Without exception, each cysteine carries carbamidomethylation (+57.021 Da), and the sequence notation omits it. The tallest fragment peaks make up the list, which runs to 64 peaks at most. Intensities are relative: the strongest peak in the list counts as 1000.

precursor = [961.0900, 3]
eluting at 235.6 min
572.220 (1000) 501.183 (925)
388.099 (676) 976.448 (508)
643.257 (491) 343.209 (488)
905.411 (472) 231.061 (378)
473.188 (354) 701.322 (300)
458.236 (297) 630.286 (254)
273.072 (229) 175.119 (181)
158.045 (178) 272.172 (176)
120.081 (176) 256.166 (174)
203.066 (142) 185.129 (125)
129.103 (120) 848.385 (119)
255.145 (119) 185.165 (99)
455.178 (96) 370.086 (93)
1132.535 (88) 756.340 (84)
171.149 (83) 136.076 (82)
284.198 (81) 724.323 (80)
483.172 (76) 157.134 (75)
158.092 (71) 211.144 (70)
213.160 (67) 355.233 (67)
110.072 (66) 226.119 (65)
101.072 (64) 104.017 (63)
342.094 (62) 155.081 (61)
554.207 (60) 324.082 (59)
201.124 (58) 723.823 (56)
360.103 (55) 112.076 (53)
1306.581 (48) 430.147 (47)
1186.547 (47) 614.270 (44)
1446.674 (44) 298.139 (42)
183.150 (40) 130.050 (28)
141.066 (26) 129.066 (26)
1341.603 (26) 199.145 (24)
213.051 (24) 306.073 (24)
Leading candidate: DDEETTALVCDN[+0.9840]GSGLVKAGFAGDDAPR
Confidence: fairly confident
Other possibilities: DDEETTALVCDNGSGLVKAGFAGDDAPR picked at isotope +1 (doubtful)
Either deamidation, or the instrument picked a heavier isotope.
Modified residues: deamidation on N12
Theoretical neutral mass: 2880.2720 Da
Precursor mass error: -8.3 ppm
Bond coverage: 11 of 27
Protein match: Actin, alpha cardiac muscle 1 (ACTC1, P68032)
Position in protein: 3-30
Organism: Homo sapiens
Measured neutral mass: 2880.248 Da
Identified fragments for the first candidate:
120.081 → imm(F)
158.092 → y1-NH3
175.119 → y1
203.066 → a2
213.051 → b2-H2O
231.061 → b2
255.145 → y2-NH3
272.172 → y2
284.198 → int ALV
342.094 → b3-H2O
343.209 → y3
360.103 → b3
458.236 → y4
630.286 → y6
701.322 → y7
848.385 → y8
905.411 → y9
976.448 → y10

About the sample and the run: Sample: Homo sapiens. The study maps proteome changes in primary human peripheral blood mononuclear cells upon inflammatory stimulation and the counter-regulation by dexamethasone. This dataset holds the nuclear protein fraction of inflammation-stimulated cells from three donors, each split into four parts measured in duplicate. Sample conditions: material: peripheral blood mononuclear cells; treatment: inflammatory stimulation; extract: nuclear proteins; method: Q Exactive LC-MS/MS. Fragmentation by HCD.